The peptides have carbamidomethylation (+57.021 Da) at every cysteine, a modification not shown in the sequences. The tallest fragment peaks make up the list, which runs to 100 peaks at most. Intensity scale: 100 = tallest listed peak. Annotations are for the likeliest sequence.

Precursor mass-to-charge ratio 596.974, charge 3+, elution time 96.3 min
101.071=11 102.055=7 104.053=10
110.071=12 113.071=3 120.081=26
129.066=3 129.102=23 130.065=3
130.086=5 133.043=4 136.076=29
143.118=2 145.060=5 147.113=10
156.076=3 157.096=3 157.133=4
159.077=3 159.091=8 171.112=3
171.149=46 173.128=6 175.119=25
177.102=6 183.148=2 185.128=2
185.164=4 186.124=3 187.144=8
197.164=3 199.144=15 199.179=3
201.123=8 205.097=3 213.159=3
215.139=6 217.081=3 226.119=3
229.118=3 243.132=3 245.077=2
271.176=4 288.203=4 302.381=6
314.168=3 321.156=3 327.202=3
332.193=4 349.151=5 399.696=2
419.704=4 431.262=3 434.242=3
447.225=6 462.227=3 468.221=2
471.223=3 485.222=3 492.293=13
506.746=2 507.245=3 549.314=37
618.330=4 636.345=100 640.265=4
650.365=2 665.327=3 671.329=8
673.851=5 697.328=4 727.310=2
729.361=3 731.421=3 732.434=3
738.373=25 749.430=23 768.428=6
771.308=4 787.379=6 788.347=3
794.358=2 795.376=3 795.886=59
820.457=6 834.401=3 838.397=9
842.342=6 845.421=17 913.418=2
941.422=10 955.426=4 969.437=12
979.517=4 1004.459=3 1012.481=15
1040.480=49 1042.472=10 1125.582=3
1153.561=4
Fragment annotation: y1 175.119, y2 288.203, y4 492.293, y5 549.314, y6 636.345, y7 749.430, y8 820.457, y12++ 673.851, y13++ 738.373, y14++ 795.886, y15++ 845.421, b2 199.144, b3 314.168, b7 838.397, b7++ 419.704, b8 969.437, b8++ 485.222, b9 1040.480, b10 1153.561, y2-NH3 271.176, y6-H2O 618.330, y7-H2O 731.421, y13-H2O++ 729.361, y14-NH3++ 787.379, a2 171.149, a9 1012.481, a10 1125.582, int(SG) 145.060, int(AI-CO) 157.133, int(IS-CO) 173.128, int(GF-CO) 177.102, int(AI) 185.128, int(IS) 201.123, int(GF) 205.097, int(DE-CO) 217.081, int(DE) 245.077, int(SGGF) 349.151, imm Q 101.071, imm E 102.055, imm M 104.053, imm F 120.081, y7-H2O iso1 732.434
Putative peptide: VVDERE[Dehydrated]QMAISGGFIR
Chance of being right: 80%
Lower-ranked matches: VVDE[Dehydrated]REQMAISGGFIR [10%]
These differ only in where the modification sits.
Observed mass: 1787.900 Da

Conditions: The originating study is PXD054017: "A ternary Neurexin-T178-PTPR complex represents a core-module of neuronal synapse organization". Species in the dataset: Mus musculus and Rattus norvegicus. Recorded for this sample: material: brain membrane fraction; treatment: none (input membranes); method: Q Exactive HF-X, HCD top25. Proteins were proteolysed with trypsin. Fragmentation type: HCD.